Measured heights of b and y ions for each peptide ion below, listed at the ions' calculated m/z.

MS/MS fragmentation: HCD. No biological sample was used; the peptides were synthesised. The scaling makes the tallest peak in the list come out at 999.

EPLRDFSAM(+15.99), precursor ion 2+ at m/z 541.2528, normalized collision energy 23
916.452 <193> [b8]
855.403 <34> [y7]
845.415 <57> [b7]
758.383 <34> [b6]
742.319 <91> [y6]
586.218 <34> [y5]
496.288 <11> [b4]
476.731 <57> [y8^2+]
471.191 <34> [y4]
324.122 <227> [y3]
237.090 <409> [y2]
166.053 <999> [y1]

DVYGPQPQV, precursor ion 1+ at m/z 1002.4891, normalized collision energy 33
788.394 <30> [y7]
660.299 <30> [b6]
625.330 <30> [y6]
568.309 <50> [y5]
532.240 <10> [b5]
471.256 <10> [y4]
435.187 <100> [b4]
378.166 <40> [b3]
343.198 <999> [y3]
246.145 <100> [y2]
215.103 <70> [b2]

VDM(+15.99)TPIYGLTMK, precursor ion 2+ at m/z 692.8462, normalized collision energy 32
1285.617 <30> [y11]
1170.590 <30> [y10]
1023.554 <210> [y9]
922.507 <999> [y8]
825.454 <90> [y7]
712.370 <280> [y6]
549.307 <190> [y5]
512.281 <20> [y9^2+]
492.285 <40> [y4]
463.186 <70> [b4]
461.757 <100> [y8^2+]
379.201 <140> [y3]
362.138 <230> [b3]
278.153 <70> [y2]
215.103 <110> [b2]
147.113 <90> [y1]

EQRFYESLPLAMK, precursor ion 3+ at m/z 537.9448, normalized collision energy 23
1053.500 <60> [b8]
940.416 <100> [b7]
888.486 <80> [y8]
853.384 <40> [b6]
759.443 <240> [y7]
741.892 <10> [y12^2+]
724.341 <40> [b5]
677.863 <50> [y11^2+]
672.411 <70> [y6]
559.327 <999> [y5]
527.254 <50> [b8^2+]
526.278 <60> [y9^2+]
470.712 <80> [b7^2+]
462.274 <30> [y4]
427.196 <50> [b6^2+]
362.674 <20> [b5^2+]
349.190 <30> [y3]
336.709 <20> [y6^2+]
280.167 <290> [y5^2+]
278.153 <10> [y2]
147.113 <10> [y1]